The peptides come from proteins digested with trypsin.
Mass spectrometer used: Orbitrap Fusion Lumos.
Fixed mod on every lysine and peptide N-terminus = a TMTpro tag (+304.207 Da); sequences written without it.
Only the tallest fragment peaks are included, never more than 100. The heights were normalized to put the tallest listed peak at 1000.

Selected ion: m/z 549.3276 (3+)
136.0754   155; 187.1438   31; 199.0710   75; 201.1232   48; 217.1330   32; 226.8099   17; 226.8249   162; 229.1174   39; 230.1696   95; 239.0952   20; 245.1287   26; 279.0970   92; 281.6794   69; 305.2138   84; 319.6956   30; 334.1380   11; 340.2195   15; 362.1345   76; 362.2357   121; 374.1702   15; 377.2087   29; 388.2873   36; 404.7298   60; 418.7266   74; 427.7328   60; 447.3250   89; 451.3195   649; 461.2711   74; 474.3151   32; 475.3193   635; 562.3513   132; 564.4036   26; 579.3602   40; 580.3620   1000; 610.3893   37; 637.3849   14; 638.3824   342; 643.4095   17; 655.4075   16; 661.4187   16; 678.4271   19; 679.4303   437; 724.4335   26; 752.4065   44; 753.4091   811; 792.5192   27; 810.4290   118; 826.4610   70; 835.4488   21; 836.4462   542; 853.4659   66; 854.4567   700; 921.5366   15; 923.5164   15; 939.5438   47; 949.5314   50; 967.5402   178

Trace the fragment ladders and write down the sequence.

At charge 3+, a precursor m/z of 549.3276 gives a neutral mass of 1644.961 Da.

y series, reading in from the C-terminus, initial value water plus a proton (19.018):
y1 451.3195: +432.3017 = K(+304.21)
y2 580.3620: +129.0425 = E
y3 679.4303: +99.0683 = V
y4 792.5192: +113.0889 = L/I
Delta (MH+ - last y): 853.45 = residues not identified by this step

Series: b; read from: N-terminus; start: a proton (1.007):
b1 362.2357: +361.2284 = G with the terminal +304.21
b2 475.3193: +113.0836 = L/I
b3 638.3824: +163.0631 = Y
b4 753.4091: +115.0267 = D
b5 854.4567: +101.0476 = T
b6 967.5402: +113.0835 = L/I
From the last b ion up to MH+ less water: 660.42 = residues not identified by this step

Peptide match GIYDTLVEK; calc. mass 1644.958 Da. The mass differences alone cannot distinguish L from I.

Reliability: very strong
Peak labels:
| m/z | ion |
|---|---|
| 451.32 | y1 |
| 580.36 | y2 |
| 679.43 | y3 |
| 340.22 | y3++ |
| 792.52 | y4 |
| 362.24 | b1 |
| 475.32 | b2 |
| 638.38 | b3 |
| 753.41 | b4 |
| 854.46 | b5 |
| 967.54 | b6 |
| 562.35 | y2-H2O |
| 281.68 | y2-H2O++ |
| 661.42 | y3-H2O |
| 836.45 | b5-H2O |
| 949.53 | b6-H2O |
| 447.33 | a2 |
| 610.39 | a3 |
| 826.46 | a5 |
| 939.54 | a6 |
| 201.12 | int VE-CO |
| 229.12 | int VE |
| 279.10 | int YD |
| 136.08 | imm. Y |
| 305.21 | cleaved tag |